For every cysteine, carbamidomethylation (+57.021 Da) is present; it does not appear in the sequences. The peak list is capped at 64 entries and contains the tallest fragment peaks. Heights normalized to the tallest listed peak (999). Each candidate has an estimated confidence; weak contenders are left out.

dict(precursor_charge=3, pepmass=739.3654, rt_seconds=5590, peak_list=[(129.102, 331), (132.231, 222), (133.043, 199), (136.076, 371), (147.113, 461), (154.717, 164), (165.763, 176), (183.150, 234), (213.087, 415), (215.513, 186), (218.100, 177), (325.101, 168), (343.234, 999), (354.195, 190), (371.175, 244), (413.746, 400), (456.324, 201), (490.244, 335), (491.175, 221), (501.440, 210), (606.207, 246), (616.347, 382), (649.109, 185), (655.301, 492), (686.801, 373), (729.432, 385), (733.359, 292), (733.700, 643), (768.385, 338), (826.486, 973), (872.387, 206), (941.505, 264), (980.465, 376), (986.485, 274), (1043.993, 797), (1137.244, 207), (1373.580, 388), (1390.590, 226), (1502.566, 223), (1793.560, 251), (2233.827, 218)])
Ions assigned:
129.102  y1-H2O
133.043  immonium C(cam)
136.076  immonium Y
147.113  y1
213.087  int. PD
343.234  y3
371.175  int. PLC
413.746  y7++
490.244  b8-H2O++
491.175  int. PDYD
606.207  int. PDYDD
616.347  y5
655.301  b5-NH3
686.801  b11-H2O++
729.432  y6
733.359  p-H2O+++
733.700  p-H2O+++ isotope
768.385  b6-NH3
826.486  y7
941.505  y8
980.465  b8-NH3
1373.580  b11-NH3
First choice: QCNIRIPDYDDPLCLPVK, high
Calculated monoisotopic mass: 2215.0766 Da
Mass error: -1.0 ppm
Intensity explained: 67%
Backbone bonds with an ion: 6 of 17
Protein: Uncharacterized protein LOC113499215 (LOC113499215, A0A7E5W5A5)
Taxon: Trichoplusia ni
Precursor neutral mass: 2215.074 Da
Residues whose order the peaks leave open: Q1-D10, C14-L15, P16-V17

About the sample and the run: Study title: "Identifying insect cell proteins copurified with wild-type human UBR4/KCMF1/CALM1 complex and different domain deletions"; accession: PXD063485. Organism of origin: Trichoplusia ni. Sample details: strain: High Five cells; material: purified recombinant human UBR4/KCMF1/CALM1 complex with copurified insect proteins; extract: HisTrap affinity and size-exclusion purification. Protein digestion was performed with trypsin. Precursors were fragmented using HCD; instrument: Orbitrap Exploris 480.